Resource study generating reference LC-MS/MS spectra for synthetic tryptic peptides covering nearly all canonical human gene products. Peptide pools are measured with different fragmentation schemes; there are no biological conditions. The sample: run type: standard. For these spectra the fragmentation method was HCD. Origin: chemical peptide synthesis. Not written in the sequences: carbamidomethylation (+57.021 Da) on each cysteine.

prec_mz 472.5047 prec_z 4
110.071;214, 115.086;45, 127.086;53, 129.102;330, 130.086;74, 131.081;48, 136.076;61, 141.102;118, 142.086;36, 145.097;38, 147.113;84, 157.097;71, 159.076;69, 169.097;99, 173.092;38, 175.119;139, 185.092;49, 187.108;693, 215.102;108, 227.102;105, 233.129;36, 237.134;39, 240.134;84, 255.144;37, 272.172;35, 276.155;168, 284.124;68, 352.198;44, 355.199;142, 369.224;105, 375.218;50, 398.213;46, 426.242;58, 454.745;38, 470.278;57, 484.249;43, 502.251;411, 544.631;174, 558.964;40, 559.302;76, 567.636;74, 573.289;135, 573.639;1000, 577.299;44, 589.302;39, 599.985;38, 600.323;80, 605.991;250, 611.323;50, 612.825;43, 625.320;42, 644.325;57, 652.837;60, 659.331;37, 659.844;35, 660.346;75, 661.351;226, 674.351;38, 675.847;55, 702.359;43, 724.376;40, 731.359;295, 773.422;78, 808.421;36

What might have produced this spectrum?
APSGPRPPSRSQAQTPPR, almost certain

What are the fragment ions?
y(16)+++ = 573.639, y(17)+++ = 605.991, y(12)++ = 661.351, y(15)+++ = 544.631, y(1) = 175.119, a(2) = 141.102, y(3) = 369.224, b(2) = 169.097, y(12)-NH3++ = 652.837, int(SGPR) = 398.213, y(3)-NH3 = 352.198, y(11)++ = 612.825, y(17)++++ = 454.745, y(2)-NH3 = 255.144, b(16)++ = 808.421, y(2) = 272.172